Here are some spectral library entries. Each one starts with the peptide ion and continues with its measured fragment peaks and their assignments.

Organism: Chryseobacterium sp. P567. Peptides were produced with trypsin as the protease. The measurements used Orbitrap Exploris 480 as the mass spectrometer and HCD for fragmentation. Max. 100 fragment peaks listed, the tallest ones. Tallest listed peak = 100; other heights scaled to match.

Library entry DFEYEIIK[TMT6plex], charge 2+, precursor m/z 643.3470
• (110.071 5)
• (120.081 22) = imm(F)
• (136.076 23) = imm(Y)
• (147.044 1)
• (148.060 1)
• (159.092 13)
• (170.060 7)
• (173.150 1)
• (175.086 4)
• (176.160 2)
• (182.081 1)
• (187.086 3)
• (190.087 1)
• (197.129 2)
• (199.072 1)
• (199.180 1)
• (201.123 1)
• (202.078 18)
• (215.139 3) = internal EI-CO
• (217.097 3)
• (230.170 32) = cleaved tag
• (235.108 100) = a2+
• (243.134 2) = internal EI
• (245.077 2)
• (245.092 3) = b2-H2O+
• (247.108 12)
• (248.181 2)
• (249.052 1)
• (249.123 2) = internal FE-CO
• (263.103 49) = b2+
• (265.118 15) = internal EY-CO
• (270.124 3)
• (275.103 7) = internal EY-H2O
• (276.087 1)
• (277.118 8) = internal FE
• (284.103 2)
• (293.113 23) = internal EY
• (298.118 2)
• (298.138 1)
• (301.244 8)
• (319.129 1)
• (329.238 16)
• (364.150 2) = a3+
• (372.281 2)
• (373.284 2)
• (374.135 4) = b3-H2O+
• (375.273 2)
• (376.276 72) = y1+
• (382.103 3)
• (392.145 34) = b3+
• (399.131 2)
• (400.276 20)
• (401.279 29)
• (404.144 4) = internal EYE-H2O
• (406.197 2) = internal YEI
• (408.141 3)
• (418.574 1)
• (422.154 3) = internal EYE
• (425.146 1)
• (433.298 2)
• (440.181 2) = internal FEY
• (451.124 2)
• (456.587 3)
• (469.135 1)
• (476.303 1)
• (476.802 2)
• (479.121 1)
• (485.365 3)
• (486.368 8)
• (488.356 1)
• (489.360 90) = y2+
• (489.394 1)
• (497.130 4)
• (513.359 14)
• (514.363 63)
• (517.318 1)
• (521.188 2)
• (527.213 2) = a4+
• (555.208 5) = b4+
• (584.434 1) = y3-H2O+
• (597.218 1)
• (599.417 4)
• (602.444 55) = y3+
• (614.409 1)
• (615.411 46)
• (626.855 2)
• (627.355 3)
• (630.403 2)
• (656.255 2) = a5+
• (683.875 2)
• (684.253 3) = b5+
• (684.376 6)
• (713.476 7) = y4-H2O+
• (719.912 2)
• (731.486 43) = y4+
• (731.571 1)
• (858.525 1)
• (894.549 26) = y5+
• (1005.578 2) = y6-H2O+
• (1023.593 4) = y6+
Probability: 0.99

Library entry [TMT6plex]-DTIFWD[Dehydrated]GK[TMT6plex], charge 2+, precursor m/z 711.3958
• (110.071 12)
• (120.080 15) = imm(F)
• (136.076 19)
• (140.630 3)
• (140.742 3)
• (140.853 4)
• (155.126 2)
• (158.093 2)
• (159.091 7) = imm(W)
• (169.133 2)
• (171.113 2)
• (173.149 9)
• (175.119 4)
• (175.156 5)
• (179.048 3)
• (183.149 8)
• (186.153 7)
• (188.159 5)
• (197.128 3)
• (199.108 4)
• (202.077 30)
• (211.144 4)
• (212.103 3)
• (229.167 3)
• (230.170 100) = cleaved tag
• (231.113 3)
• (241.118 3)
• (244.165 4)
• (248.180 9)
• (256.092 4)
• (273.212 9)
• (302.149 3)
• (313.244 3)
• (315.258 4)
• (329.238 3)
• (330.270 4)
• (331.161 4)
• (341.189 2)
• (343.254 7)
• (345.197 54) = b1+
• (371.119 10)
• (376.275 15) = y1+
• (402.219 10)
• (405.182 3)
• (406.188 3)
• (418.250 17) = a2+
• (428.233 3) = b2-H2O+
• (433.297 5) = y2+
• (442.322 3)
• (446.245 54) = b2+
• (447.311 3)
• (468.173 2)
• (469.175 3)
• (473.327 9)
• (477.323 3)
• (487.306 5)
• (507.317 3)
• (515.302 8)
• (515.362 2)
• (530.313 23) = y3+
• (531.334 27) = a3+
• (541.317 6) = b3-H2O+
• (541.390 3)
• (559.328 46) = b3+
• (560.264 3)
• (561.275 3)
• (568.364 4)
• (614.368 4)
• (647.375 3)
• (653.452 2)
• (654.470 3)
• (678.403 14) = a4+
• (681.451 3)
• (689.380 11)
• (702.389 13) = parent-H2O++
• (706.339 3)
• (706.397 43) = b4+
• (707.333 4)
• (708.341 5)
• (709.341 6)
• (716.392 58) = y4+
• (768.443 3)
• (863.352 2)
• (863.459 75) = y5+
• (892.471 11) = b5+
• (921.467 4)
• (923.471 3)
• (976.544 23) = y6+
• (1059.581 2) = y7-H2O+
• (1064.521 12)
• (1077.592 33) = y7+
• (1174.602 3)
• (1192.619 23)
• (1247.643 7)
• (1249.644 8)
• (1263.654 15)
• (1264.652 40)
• (1265.656 63)
• (1266.664 68)
• (1267.664 80)
Probability: 0.90